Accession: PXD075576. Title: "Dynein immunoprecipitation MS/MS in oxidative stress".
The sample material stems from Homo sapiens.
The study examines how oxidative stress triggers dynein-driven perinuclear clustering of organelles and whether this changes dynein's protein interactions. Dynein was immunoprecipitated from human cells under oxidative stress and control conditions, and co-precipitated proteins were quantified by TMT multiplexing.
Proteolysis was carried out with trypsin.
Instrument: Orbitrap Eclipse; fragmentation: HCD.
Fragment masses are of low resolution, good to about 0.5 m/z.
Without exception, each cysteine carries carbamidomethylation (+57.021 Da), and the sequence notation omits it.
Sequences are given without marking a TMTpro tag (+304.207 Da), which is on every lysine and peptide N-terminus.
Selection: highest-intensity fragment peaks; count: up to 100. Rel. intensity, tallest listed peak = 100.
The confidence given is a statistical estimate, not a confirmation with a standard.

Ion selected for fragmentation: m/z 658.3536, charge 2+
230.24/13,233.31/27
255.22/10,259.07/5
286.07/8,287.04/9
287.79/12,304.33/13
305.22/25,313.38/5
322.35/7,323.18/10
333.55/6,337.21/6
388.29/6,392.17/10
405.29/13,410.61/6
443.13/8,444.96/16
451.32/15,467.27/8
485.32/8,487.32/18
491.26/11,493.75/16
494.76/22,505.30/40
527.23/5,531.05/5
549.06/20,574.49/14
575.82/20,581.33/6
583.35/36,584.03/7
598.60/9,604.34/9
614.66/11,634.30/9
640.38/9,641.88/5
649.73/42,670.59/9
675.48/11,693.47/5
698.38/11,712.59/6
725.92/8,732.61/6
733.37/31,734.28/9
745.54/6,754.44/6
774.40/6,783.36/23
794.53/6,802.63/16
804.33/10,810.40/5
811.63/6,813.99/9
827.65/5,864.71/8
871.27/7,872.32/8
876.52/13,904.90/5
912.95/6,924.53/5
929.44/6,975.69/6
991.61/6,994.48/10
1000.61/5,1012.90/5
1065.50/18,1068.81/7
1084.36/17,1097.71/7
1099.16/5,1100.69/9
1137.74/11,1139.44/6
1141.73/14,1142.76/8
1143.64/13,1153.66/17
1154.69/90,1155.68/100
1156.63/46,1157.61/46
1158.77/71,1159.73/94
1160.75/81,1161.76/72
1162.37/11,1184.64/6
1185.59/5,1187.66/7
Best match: SLLDCTFR
Confidence: 90%
Also possible: none found
Modifications: only the fixed ones; Share of listed intensity explained: 17%; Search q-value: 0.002; Protein: Mediator of RNA polymerase II transcription subunit 14 (MED14, O60244); Location: 704-711
Annotation:
305.22,y(2)-NH3
322.35,y(2)
392.17,b(1)
405.29,y(3)-H2O
487.32,b(2)-H2O
505.30,b(2)
583.35,y(4)
649.73,p-H2O^2+
698.38,y(5)
733.37,b(4)
734.28,b(4) M+1
924.53,y(7)
994.48,b(6)
1141.73,b(7)
1142.76,b(7) M+1